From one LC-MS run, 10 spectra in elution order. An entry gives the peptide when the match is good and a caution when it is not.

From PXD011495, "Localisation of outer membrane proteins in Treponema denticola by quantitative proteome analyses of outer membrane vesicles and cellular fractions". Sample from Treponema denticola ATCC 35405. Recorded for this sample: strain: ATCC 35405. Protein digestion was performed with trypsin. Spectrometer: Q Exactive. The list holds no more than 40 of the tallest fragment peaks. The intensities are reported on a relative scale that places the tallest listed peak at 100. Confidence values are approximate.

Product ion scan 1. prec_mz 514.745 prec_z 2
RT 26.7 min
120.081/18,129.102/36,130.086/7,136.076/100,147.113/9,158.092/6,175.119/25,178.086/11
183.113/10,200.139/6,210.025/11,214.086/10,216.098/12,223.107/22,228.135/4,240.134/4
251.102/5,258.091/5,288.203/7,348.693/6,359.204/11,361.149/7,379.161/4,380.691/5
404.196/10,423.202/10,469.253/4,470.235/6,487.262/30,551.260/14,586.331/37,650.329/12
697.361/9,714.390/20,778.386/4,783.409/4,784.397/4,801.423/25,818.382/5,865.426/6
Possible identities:
#1 YSQVQTM[Oxidation]R, 99%
Modified residues: oxidation on M7; Intensity explained: 68%; Observed mass: 1027.475 Da
Annotation: immonium Y = 136.076 | y1-NH3 = 158.092 | y1 = 175.119 | internal QV-CO = 200.139 | internal SQ = 216.098 | a2 = 223.107 | internal QV = 228.135 | b2 = 251.102 | y3-CH4SO = 359.204 | b3-H2O = 361.149 | b3 = 379.161 | y6-H2O^2 = 380.691 | y3 = 423.202 | y4-CH4SO = 487.262 | y4 = 551.260 | y5-CH4SO = 586.331 | y5 = 650.329 | y6-CH4SO = 714.390 | y6 = 778.386 | y7-CH4SO = 801.423 | y7 = 865.426

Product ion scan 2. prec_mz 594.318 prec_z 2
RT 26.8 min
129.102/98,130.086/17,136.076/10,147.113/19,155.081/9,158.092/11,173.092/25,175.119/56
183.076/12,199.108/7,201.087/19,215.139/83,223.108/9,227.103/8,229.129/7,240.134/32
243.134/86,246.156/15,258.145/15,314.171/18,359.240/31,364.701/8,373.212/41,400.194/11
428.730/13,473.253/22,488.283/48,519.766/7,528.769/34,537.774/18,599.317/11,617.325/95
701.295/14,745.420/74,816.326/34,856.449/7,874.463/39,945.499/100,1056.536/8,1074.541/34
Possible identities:
#1 IEAEKEELAR, 99%
Modified residues: none; Intensity explained: 80%; Observed mass: 1186.621 Da
Annotation: y1-NH3 = 158.092 | internal EA-CO = 173.092 | y1 = 175.119 | internal EA-H2O = 183.076 | internal EA = 201.087 | a2 = 215.139 | y2-NH3 = 229.129 | internal EK-H2O = 240.134 | b2 = 243.134 | y2 = 246.156 | internal EK = 258.145 | b3 = 314.171 | y3 = 359.240 | y6-NH3^2 = 364.701 | y6^2 = 373.212 | y7-H2O^2 = 428.730 | y8^2 = 473.253 | y4 = 488.283 | y9-H2O^2 = 528.769 | y9^2 = 537.774 | y5-H2O = 599.317 | y5 = 617.325 | y6 = 745.420 | y7-H2O = 856.449 | y7 = 874.463 | y8 = 945.499 | y9-H2O = 1056.536 | y9 = 1074.541

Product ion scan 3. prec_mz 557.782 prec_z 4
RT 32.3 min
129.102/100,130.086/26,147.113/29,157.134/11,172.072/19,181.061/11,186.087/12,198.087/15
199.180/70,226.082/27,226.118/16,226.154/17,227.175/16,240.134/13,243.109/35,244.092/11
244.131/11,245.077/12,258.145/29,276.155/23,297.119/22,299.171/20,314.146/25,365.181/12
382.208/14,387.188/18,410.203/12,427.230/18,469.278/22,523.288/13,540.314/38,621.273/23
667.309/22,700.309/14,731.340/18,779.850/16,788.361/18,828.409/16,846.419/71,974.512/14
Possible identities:
#1 LIQNAINGADEDKPKSEEEK, 99%
Modified residues: none; Intensity explained: 82%; Observed mass: 2227.099 Da
Annotation: y1-H2O = 129.102 | y1-NH3 = 130.086 | y1 = 147.113 | internal NG = 172.072 | internal NA = 186.087 | a2 = 199.180 | internal KP = 226.154 | b2 = 227.175 | internal QN = 243.109 | internal GAD = 244.092 | internal DK = 244.131 | internal DE = 245.077 | y2-H2O = 258.145 | y2 = 276.155 | internal NAI = 299.171 | internal QNA = 314.146 | y3-H2O = 387.188 | internal IQNA = 427.230 | b4 = 469.278 | b5-NH3 = 523.288 | b5 = 540.314 | y5 = 621.273 | y11^2 = 667.309 | y13^2 = 731.340 | y14-NH3^2 = 779.850 | y14^2 = 788.361 | y7-H2O = 828.409 | y7 = 846.419 | y8 = 974.512

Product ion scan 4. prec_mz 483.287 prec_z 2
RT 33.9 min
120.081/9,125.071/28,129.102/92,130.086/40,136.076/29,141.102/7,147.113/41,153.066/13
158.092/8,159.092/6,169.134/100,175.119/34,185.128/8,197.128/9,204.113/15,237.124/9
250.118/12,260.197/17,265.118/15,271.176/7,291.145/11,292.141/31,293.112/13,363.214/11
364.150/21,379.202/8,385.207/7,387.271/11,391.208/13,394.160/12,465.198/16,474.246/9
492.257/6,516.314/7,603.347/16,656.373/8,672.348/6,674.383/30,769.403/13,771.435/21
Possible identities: no confident match
Observed mass: 964.559 Da

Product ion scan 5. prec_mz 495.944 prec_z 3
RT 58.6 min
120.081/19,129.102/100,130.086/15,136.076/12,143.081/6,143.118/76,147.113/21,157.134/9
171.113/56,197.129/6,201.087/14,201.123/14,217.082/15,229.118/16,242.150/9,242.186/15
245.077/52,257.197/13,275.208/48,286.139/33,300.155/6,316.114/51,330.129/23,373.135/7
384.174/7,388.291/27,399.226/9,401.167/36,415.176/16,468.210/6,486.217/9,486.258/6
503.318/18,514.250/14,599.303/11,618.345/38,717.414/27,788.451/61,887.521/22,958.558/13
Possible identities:
#1 LGLDEAVAVDDIKK, 99%
Modified residues: none; Intensity explained: 88%; Observed mass: 1484.810 Da
Annotation: y1-H2O = 129.102 | y1-NH3 = 130.086 | a2 = 143.118 | y1 = 147.113 | b2 = 171.113 | internal EA = 201.087 | internal LD-CO = 201.123 | internal DE-CO = 217.082 | internal LD = 229.118 | internal AVA = 242.150 | internal IK = 242.186 | internal DE = 245.077 | y2-H2O = 257.197 | y2 = 275.208 | internal GLD = 286.139 | internal EAV = 300.155 | internal DEA = 316.114 | internal VDD = 330.129 | y3 = 388.291 | b4 = 399.226 | internal AVDD = 401.167 | y4 = 503.318 | b6 = 599.303 | y5 = 618.345 | y6 = 717.414 | y7 = 788.451 | y8 = 887.521 | y9 = 958.558

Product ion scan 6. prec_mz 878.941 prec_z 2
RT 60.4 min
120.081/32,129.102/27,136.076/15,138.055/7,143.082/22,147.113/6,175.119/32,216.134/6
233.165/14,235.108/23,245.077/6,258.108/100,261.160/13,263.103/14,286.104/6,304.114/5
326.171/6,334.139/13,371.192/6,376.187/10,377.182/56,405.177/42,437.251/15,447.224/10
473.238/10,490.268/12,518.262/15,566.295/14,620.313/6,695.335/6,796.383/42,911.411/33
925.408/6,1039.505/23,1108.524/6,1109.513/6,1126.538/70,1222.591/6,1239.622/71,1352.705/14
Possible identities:
#1 AADFILSKDTEEYVR, 99%
Modified residues: none; Intensity explained: 90%; Observed mass: 1755.867 Da
Annotation: immonium F = 120.081 | immonium Y = 136.076 | b2 = 143.082 | y1 = 175.119 | internal SK = 216.134 | internal FI-CO = 233.165 | internal DF-CO = 235.108 | b3 = 258.108 | internal FI = 261.160 | internal DF = 263.103 | internal ADF = 334.139 | internal DFI = 376.187 | a4 = 377.182 | b4 = 405.177 | y3 = 437.251 | internal ADFI = 447.224 | a5 = 490.268 | b5 = 518.262 | y4 = 566.295 | y10^2 = 620.313 | y5 = 695.335 | y6 = 796.383 | y7 = 911.411 | y8 = 1039.505 | y9-H2O = 1108.524 | y9-NH3 = 1109.513 | y9 = 1126.538 | y10-NH3 = 1222.591 | y10 = 1239.622 | y11 = 1352.705

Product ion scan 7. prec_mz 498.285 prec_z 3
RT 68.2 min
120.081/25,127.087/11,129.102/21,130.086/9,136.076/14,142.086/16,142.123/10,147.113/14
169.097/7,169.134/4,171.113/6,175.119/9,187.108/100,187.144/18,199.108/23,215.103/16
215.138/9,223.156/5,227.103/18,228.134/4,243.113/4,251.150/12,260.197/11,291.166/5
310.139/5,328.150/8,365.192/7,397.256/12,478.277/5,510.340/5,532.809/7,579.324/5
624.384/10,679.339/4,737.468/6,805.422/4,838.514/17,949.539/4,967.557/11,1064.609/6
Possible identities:
#1 DVITPETINLHLK, 99%
Modified residues: none; Intensity explained: 76%; Observed mass: 1491.833 Da
Annotation: y1-H2O = 129.102 | y1-NH3 = 130.086 | y1 = 147.113 | internal TP-CO = 171.113 | a2 = 187.108 | internal IT-CO = 187.144 | internal TP = 199.108 | b2 = 215.103 | internal IT = 215.138 | internal LH-CO = 223.156 | internal PE = 227.103 | internal IN = 228.134 | internal LH = 251.150 | y2 = 260.197 | internal TPE-H2O = 310.139 | internal TPE = 328.150 | internal NLH = 365.192 | y3 = 397.256 | internal INLH = 478.277 | y4 = 510.340 | y9^2 = 532.809 | y5 = 624.384 | y6 = 737.468 | y7 = 838.514 | y8-H2O = 949.539 | y8 = 967.557 | y9 = 1064.609

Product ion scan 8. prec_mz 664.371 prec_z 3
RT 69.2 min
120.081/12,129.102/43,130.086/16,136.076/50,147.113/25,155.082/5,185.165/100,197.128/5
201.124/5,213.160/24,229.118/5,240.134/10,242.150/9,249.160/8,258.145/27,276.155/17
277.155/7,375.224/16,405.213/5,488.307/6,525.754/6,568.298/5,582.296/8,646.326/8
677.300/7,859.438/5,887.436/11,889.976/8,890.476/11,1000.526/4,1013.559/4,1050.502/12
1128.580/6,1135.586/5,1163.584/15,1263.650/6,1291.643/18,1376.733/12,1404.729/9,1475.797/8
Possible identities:
#1 VIYDQNRPIYLQIVEK, 90%
Modified residues: none; Intensity explained: 68%; Observed mass: 1990.091 Da
Annotation: y1-H2O = 129.102 | y1-NH3 = 130.086 | immonium Y = 136.076 | y1 = 147.113 | a2 = 185.165 | internal VE-CO = 201.124 | b2 = 213.160 | internal VE = 229.118 | internal LQ = 242.150 | internal IY-CO = 249.160 | y2-H2O = 258.145 | y2 = 276.155 | internal IY = 277.155 | y3 = 375.224 | internal YLQ = 405.213 | y4 = 488.307 | y14^2 = 889.976 | y14^2 iso1 = 890.476

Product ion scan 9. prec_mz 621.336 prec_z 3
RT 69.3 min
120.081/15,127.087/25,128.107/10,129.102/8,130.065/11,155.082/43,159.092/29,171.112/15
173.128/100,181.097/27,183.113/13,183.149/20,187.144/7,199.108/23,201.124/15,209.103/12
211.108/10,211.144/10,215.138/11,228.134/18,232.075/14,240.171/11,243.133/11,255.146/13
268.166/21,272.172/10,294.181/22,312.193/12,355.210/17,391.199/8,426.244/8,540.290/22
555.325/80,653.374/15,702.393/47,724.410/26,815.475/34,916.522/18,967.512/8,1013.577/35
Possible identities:
#1 SIGPILEANGWAINAHAK, 90%
Modified residues: none; Intensity explained: 33%; Observed mass: 1860.986 Da
Annotation: y1-H2O = 129.102 | immonium W = 159.092 | a2 = 173.128 | b2-H2O = 183.113 | b2 = 201.124 | internal IGP = 268.166 | y3 = 355.210 | y4 = 426.244 | y5 = 540.290 | y6 = 653.374 | y7 = 724.410 | y9 = 967.512
Probably co-isolated: INPTLFPSVPR/2 at m/z 620.86, with b2 = 228.134 | y2 = 272.172 | y5 = 555.325 | y6 = 702.393 | y7 = 815.475 | y8 = 916.522 | y9 = 1013.577

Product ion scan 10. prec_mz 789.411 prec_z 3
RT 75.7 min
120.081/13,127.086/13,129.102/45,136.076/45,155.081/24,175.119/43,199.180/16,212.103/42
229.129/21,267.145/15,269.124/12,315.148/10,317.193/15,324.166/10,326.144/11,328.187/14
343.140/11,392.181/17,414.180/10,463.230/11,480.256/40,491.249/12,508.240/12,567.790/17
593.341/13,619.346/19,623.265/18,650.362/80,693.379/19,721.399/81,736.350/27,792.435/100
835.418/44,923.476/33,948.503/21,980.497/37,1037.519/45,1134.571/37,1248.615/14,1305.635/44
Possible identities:
#1 SEKYDLVIIGGGPGGMAAGIYAAR, 99%
Modified residues: none; Intensity explained: 86%; Observed mass: 2365.211 Da
Annotation: internal GP-CO = 127.086 | immonium Y = 136.076 | internal GP = 155.081 | y1 = 175.119 | internal GGP = 212.103 | y2-NH3 = 229.129 | internal GGGP = 269.124 | y3 = 317.193 | internal DLV = 328.187 | internal PGGM = 343.140 | internal YDL = 392.181 | internal PGGMA = 414.180 | y4-NH3 = 463.230 | y4 = 480.256 | internal YDLV = 491.249 | b4 = 508.240 | y12^2 = 567.790 | y5 = 593.341 | b5 = 623.265 | y6 = 650.362 | y7 = 721.399 | b6 = 736.350 | y8 = 792.435 | b7 = 835.418 | y9 = 923.476 | b8 = 948.503 | y10 = 980.497 | y11 = 1037.519 | y12 = 1134.571 | y14 = 1248.615 | y15 = 1305.635